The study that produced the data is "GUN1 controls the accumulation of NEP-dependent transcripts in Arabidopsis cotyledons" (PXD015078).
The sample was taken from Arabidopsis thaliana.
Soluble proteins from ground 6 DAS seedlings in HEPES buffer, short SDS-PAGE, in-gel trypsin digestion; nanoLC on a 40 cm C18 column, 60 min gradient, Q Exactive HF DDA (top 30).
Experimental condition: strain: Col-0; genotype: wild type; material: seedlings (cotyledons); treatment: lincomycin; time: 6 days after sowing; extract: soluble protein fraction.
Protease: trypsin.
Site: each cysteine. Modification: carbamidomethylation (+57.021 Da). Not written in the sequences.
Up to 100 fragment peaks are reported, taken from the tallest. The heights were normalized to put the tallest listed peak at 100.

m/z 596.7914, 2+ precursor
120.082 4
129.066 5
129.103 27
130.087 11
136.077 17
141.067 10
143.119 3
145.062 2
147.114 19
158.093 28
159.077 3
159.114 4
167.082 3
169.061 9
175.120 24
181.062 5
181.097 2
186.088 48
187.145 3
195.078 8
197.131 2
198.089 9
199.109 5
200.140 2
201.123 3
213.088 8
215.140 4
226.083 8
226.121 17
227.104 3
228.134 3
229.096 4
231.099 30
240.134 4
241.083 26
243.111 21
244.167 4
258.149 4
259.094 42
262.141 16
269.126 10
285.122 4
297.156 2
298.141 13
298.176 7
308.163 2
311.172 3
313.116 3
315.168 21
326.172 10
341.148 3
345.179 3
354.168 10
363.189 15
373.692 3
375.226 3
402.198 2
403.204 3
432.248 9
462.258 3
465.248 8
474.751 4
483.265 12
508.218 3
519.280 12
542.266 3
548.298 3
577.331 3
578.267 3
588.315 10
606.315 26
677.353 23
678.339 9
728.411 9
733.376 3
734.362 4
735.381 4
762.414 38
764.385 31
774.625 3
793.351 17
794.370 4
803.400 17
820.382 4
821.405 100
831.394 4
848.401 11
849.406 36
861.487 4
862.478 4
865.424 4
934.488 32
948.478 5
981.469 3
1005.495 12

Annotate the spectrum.
- y1, 147.114
- y2, 262.141
- y3, 375.226
- y4, 432.248
- y5, 519.280
- y6, 606.315
- y7, 677.353
- y8, 764.385
- y9, 821.405
- y10, 934.488
- b2, 259.094
- y1-H2O, 129.103
- y1-NH3, 130.087
- y8-H2O++, 373.692
- y9-H2O, 803.400
- y9-H2O++, 402.198
- b2-H2O, 241.083
- b3-H2O, 354.168
- a2, 231.099
- int. SSGI, 345.179

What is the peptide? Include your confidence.
EEIGSASSGIDK
Estimated confidence: very strong

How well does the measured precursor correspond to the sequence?
The expected m/z is 596.7882, making the error +5.3 ppm.

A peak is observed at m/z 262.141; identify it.
m/z 262.141 is y2: the last 2 residues (DK), charge 1+.

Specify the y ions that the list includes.
y1, y2, y3, y4, y5, y6, y7, y8, y9 and y10.